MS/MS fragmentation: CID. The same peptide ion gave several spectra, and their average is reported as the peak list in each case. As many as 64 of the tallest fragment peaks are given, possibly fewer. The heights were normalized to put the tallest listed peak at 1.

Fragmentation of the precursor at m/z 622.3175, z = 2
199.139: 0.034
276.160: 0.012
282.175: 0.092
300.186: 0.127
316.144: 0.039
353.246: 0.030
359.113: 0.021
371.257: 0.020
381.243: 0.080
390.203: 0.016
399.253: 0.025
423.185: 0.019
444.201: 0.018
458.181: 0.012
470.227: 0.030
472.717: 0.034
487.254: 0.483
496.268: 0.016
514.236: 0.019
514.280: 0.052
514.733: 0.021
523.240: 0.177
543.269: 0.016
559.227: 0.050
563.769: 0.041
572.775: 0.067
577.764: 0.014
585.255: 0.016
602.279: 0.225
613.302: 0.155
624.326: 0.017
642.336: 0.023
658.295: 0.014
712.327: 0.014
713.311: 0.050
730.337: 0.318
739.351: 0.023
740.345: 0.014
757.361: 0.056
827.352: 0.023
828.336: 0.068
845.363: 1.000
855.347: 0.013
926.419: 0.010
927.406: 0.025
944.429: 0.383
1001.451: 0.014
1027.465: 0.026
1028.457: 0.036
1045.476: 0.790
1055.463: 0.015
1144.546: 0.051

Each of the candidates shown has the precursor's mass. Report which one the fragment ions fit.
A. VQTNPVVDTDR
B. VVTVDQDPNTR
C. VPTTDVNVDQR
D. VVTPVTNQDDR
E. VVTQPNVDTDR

The answer is B, VVTVDQDPNTR. The b and y ion matches total 2 for A, 19 for B, 4 for C, 8 for D and 8 for E.

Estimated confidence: 0.99
Peak assignments:
- y2 +TR, 276.160
- y3 +N, 390.203
- y4 +P, 487.254
- y5 +D, 602.279
- y6 +Q, 730.337
- y7 +D, 845.363
- y7^2, 423.185
- y8 +V, 944.429
- y8^2, 472.717
- y9 +T, 1045.476
- y9^2, 523.240
- y10 +V, 1144.546
- y10^2, 572.775
- b2 +VV, 199.139
- b3 +T, 300.186
- b4 +V, 399.253
- b5 +D, 514.280
- b6 +Q, 642.336
- b7 +D, 757.361
- y4-17, 470.227
- y5-17, 585.255
- y6-18, 712.327
- y6-17, 713.311
- y7-18, 827.352
- y7-17, 828.336
- y8-18, 926.419
- y8-17, 927.406
- y9-18, 1027.465
- y9-17, 1028.457
- y9-18^2, 514.236
- y9-17^2, 514.733
- y10-18^2, 563.769
- b3-18, 282.175
- b4-18, 381.243
- b5-18, 496.268
- b6-18, 624.326
- b7-18, 739.351
- a4, 371.257
- p-18^2, 613.302
- int TVD, 316.144
- int DQD, 359.113
- int TVDQ, 444.201
- int VDQD, 458.181
- b7-18 M+1, 740.345